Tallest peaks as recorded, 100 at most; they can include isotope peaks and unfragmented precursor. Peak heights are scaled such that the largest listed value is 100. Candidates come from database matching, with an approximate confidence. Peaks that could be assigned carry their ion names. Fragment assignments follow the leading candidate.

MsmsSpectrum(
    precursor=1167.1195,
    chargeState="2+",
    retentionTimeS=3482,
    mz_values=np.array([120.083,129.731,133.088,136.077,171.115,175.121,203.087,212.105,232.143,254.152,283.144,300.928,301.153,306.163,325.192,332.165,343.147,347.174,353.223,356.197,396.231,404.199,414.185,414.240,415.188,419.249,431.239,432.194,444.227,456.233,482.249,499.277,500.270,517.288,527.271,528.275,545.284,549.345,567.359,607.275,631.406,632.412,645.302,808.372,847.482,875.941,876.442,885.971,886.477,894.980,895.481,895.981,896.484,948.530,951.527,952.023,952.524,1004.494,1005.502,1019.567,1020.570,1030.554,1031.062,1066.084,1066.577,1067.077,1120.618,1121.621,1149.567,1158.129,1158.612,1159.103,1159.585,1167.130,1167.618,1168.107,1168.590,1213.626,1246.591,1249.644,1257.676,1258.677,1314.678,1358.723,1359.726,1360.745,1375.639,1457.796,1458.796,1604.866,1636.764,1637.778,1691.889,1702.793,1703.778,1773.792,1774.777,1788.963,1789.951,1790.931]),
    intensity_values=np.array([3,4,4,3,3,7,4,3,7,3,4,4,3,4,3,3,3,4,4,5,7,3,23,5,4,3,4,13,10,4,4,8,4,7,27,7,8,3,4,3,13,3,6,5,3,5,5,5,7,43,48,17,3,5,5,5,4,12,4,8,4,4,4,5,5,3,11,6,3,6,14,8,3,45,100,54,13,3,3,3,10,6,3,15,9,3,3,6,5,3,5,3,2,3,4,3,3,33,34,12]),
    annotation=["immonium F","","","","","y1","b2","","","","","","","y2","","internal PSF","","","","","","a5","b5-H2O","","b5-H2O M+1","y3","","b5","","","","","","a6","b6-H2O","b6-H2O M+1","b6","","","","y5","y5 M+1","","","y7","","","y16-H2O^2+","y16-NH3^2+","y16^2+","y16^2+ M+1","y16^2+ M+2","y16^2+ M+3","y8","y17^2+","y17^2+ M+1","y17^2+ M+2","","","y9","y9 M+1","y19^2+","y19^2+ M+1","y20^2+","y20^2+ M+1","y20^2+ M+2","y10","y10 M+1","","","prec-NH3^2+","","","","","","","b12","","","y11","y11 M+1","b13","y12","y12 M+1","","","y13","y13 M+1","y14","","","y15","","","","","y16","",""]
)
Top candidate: AMAGTIPSFVTHTATTDVLIMR - very high
Formula: C102H169N27O31S2
Monoisotopic mass: 2332.1919 Da
Error: +13.9 ppm
Bond coverage: 17 of 21
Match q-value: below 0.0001
Order not fixed by the main ion series: A1-M2, G4-T5, T16-D17, V18-L19

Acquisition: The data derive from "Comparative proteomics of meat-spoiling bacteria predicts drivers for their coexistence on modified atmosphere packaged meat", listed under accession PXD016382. Sample details: material: bacterial cells; medium: meat simulation medium; time: exponential growth phase. The protease used was trypsin. Instrument used: Q Exactive HF-X. Fragmentation used: HCD.